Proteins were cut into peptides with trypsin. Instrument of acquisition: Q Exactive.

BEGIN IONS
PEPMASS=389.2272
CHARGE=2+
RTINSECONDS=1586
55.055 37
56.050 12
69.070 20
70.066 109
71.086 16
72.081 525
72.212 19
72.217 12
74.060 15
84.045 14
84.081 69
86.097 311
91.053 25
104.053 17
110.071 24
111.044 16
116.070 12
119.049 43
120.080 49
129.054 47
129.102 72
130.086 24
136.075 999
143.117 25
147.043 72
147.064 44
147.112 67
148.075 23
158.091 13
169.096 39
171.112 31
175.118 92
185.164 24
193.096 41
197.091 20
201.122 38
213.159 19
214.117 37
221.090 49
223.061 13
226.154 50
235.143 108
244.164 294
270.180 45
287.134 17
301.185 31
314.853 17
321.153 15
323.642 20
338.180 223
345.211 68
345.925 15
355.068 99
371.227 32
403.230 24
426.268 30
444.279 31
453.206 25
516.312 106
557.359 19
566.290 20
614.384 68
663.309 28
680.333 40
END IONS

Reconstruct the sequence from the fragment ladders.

The precursor appears at m/z 389.2272 with charge 2+; its neutral mass is 776.440 Da.

We read the y series from the C-terminus, starting from water plus a proton (19.018):
y1 147.112: +128.094 = K
y2 244.164: +97.052 = P
y3 345.211: +101.047 = T
y4 444.279: +99.068 = V
y5 557.359: +113.080 = L/I
y6 614.384: +57.025 = G
Remainder from the last y ion to MH+: 163.06 = Y

Assigned peptide YGIVTPK, theoretical mass 776.443 Da. Telling L from I takes more than these masses.

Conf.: confident
Marked peaks: [(70.066, "imm(P)"), (72.081, "imm(V)"), (74.060, "imm(T)"), (84.081, "imm(K-NH3)"), (86.097, "imm(L/I)"), (129.102, "y1-H2O"), (130.086, "y1-NH3"), (136.075, "imm(Y)"), (143.117, "int(GI-CO)"), (147.112, "y1"), (171.112, "int(GI)"), (185.164, "int(IV-CO)"), (193.096, "a2"), (201.122, "int(VT)"), (213.159, "int(IV)"), (221.090, "b2"), (226.154, "y2-H2O"), (244.164, "y2"), (270.180, "y5-H2O(2+)"), (345.211, "y3"), (371.227, "int(GIVT)"), (426.268, "y4-H2O"), (444.279, "y4"), (557.359, "y5"), (614.384, "y6")]